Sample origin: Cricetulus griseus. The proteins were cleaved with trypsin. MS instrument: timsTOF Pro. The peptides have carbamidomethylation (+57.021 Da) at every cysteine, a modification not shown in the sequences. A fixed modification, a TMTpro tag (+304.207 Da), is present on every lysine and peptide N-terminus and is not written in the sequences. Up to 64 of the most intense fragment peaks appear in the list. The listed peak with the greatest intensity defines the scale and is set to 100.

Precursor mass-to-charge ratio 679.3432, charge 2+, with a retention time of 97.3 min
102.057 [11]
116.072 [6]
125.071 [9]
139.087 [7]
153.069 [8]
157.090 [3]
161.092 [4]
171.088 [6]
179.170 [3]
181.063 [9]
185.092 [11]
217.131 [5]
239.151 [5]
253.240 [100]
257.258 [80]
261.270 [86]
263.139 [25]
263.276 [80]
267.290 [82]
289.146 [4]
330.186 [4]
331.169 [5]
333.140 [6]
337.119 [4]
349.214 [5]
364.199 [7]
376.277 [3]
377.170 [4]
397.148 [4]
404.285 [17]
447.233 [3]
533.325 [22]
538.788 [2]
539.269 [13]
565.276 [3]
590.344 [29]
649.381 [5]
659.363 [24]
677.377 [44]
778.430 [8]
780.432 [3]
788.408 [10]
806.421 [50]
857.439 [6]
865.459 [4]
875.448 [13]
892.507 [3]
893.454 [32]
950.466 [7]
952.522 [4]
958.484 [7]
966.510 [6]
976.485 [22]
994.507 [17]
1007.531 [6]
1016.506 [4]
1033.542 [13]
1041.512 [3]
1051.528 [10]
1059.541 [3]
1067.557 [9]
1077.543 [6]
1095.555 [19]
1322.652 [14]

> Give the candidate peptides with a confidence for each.
  VEGSESTTPF, probability 0.99

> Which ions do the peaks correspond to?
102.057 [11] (?)
116.072 [6] (?)
125.071 [9] (?)
139.087 [7] (?)
153.069 [8] (?)
157.090 [3] (?)
161.092 [4] (?)
171.088 [6] (?)
179.170 [3] (?)
181.063 [9] (?)
185.092 [11] (?)
217.131 [5] (?)
239.151 [5] (?)
253.240 [100] (?)
257.258 [80] (?)
261.270 [86] (?)
263.139 [25] (y2)
263.276 [80] (?)
267.290 [82] (?)
289.146 [4] (?)
330.186 [4] (?)
331.169 [5] (?)
333.140 [6] (?)
337.119 [4] (?)
349.214 [5] (?)
364.199 [7] (?)
376.277 [3] (?)
377.170 [4] (?)
397.148 [4] (?)
404.285 [17] (b1)
447.233 [3] (?)
533.325 [22] (b2)
538.788 [2] (?)
539.269 [13] (?)
565.276 [3] (?)
590.344 [29] (b3)
649.381 [5] (a4)
659.363 [24] (b4-H2O)
677.377 [44] (b4)
778.430 [8] (a5)
780.432 [3] (?)
788.408 [10] (b5-H2O)
806.421 [50] (b5)
857.439 [6] (?)
865.459 [4] (a6)
875.448 [13] (b6-H2O)
892.507 [3] (?)
893.454 [32] (b6)
950.466 [7] (?)
952.522 [4] (?)
958.484 [7] (?)
966.510 [6] (a7)
976.485 [22] (b7-H2O)
994.507 [17] (b7)
1007.531 [6] (?)
1016.506 [4] (?)
1033.542 [13] (?)
1041.512 [3] (?)
1051.528 [10] (?)
1059.541 [3] (?)
1067.557 [9] (a8)
1077.543 [6] (b8-H2O)
1095.555 [19] (b8)
1322.652 [14] (?)